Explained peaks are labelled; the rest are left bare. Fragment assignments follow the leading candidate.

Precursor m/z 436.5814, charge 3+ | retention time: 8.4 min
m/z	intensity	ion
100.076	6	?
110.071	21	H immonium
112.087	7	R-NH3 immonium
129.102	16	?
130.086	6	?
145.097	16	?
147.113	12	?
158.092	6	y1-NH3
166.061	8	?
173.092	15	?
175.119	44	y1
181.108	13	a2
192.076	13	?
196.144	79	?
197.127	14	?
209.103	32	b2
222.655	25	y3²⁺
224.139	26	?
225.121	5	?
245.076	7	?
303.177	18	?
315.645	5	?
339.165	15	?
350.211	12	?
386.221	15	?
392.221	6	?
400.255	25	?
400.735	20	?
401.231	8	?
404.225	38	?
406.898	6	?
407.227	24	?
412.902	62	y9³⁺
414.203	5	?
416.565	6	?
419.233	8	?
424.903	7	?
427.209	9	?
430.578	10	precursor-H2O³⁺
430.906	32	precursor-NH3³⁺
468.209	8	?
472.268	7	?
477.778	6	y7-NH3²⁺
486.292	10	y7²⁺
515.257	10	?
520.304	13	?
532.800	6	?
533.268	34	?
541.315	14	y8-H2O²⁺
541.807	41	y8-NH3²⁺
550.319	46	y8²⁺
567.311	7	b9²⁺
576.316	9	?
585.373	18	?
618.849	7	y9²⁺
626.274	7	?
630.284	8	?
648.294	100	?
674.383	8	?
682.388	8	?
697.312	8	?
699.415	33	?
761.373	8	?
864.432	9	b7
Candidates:
* AHQLREELRR - 99%
Explained intensity: 35%
Backbone bonds with an ion: 5 of 9
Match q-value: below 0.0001
Stretches of unproven order: L4-E7, L8-R9

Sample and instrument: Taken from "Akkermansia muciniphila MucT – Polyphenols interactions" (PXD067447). Source organism: Akkermansia muciniphila ATCC BAA-835. Sample details: strain: MucT (ATCC BAA-835); material: cells; medium: basal medium; treatment: vehicle control; time: 21 h. Digestion protease: trypsin. Acquired on Orbitrap Exploris 480 with HCD.